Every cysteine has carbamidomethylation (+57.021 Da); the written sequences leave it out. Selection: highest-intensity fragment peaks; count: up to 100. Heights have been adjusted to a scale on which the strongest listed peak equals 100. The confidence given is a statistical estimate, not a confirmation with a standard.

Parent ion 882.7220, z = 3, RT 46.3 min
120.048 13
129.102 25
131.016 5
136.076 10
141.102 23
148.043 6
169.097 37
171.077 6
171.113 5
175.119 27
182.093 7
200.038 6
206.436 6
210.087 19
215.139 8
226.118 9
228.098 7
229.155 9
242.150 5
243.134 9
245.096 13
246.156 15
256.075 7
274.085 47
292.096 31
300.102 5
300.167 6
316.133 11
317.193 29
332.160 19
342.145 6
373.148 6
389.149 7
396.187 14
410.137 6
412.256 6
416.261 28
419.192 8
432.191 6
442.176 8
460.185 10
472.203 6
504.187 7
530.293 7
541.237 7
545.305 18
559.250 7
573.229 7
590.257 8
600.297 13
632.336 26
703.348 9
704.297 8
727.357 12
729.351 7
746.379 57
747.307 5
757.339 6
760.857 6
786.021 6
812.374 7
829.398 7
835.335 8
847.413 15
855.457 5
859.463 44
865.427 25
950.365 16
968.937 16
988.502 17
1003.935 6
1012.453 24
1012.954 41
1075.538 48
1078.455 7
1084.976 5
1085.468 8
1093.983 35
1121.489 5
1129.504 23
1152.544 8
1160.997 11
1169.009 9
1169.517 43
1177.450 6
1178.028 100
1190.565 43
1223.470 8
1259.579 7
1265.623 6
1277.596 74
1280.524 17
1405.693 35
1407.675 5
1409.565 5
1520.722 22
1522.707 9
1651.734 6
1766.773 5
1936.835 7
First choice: GSM(ox)PAYSGNNMDKSDSELNSEVAAR
Chance of being right: 0.99
Alternative assignments: none
Precursor mass error: +4.1 ppm | From protein: Plasma membrane ascorbate-dependent reductase CYBRD1 (CYBRD1, Q53TN4) | Organism: Homo sapiens | Precursor neutral mass: 2645.144 Da
Labelled peaks: 1178.028 (y22^2), 1277.596 (y12), 746.379 (y7), 1075.538 (y10), 274.085 (b3-18), 859.463 (y8), 1190.565 (y11), 1169.517 (y22-17^2), 1012.954 (y19^2 13C), 169.097 (internal-PA), 1405.693 (y13), 1093.983 (y20^2), 292.096 (b3), 317.193 (y3), 416.261 (y4), 175.119 (y1), 632.336 (y6), 1012.453 (y19^2), 141.102 (internal-PA-28), 1129.504 (y21^2), 1520.722 (y14), 332.160 (internal-PAY), 545.305 (y5), 988.502 (y9), 968.937 (y18^2), 246.156 (y2), 396.187 (b5-64), 245.096 (internal-M(ox)P), 316.133 (internal-M(ox)PA), 136.076 (imm(Y)), 460.185 (b5), 243.134 (internal-EL), 703.348 (y13^2), 442.176 (b5-18), 1085.468 (y20-17^2), 419.192 (internal-PAYS), 215.139 (internal-EL-28), 590.257 (internal-PAYSGN), 559.250 (b6-64), 1259.579 (y12-18), 729.351 (y7-17), 228.098 (b3-64), 389.149 (b4), 300.167 (y3-17), 432.191 (a5), 1003.935 (y19-17^2), 1177.450 (b12-64), 760.857 (y14^2), 373.148 (internal-SGNN), 1084.976 (y20-18^2), 242.150 (internal-VAA), 171.113 (internal-VA)

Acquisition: The sample was prepared from Homo sapiens. Sample conditions: clinical group: histologically normal; time: adult; material: gallbladder; extract: basic reversed-phase peptide fractionation; method: basic reversed-phase fractionation, LTQ Orbitrap Elite; fraction: 19. Proteins were digested with trypsin. The peptide ions were fragmented by HCD.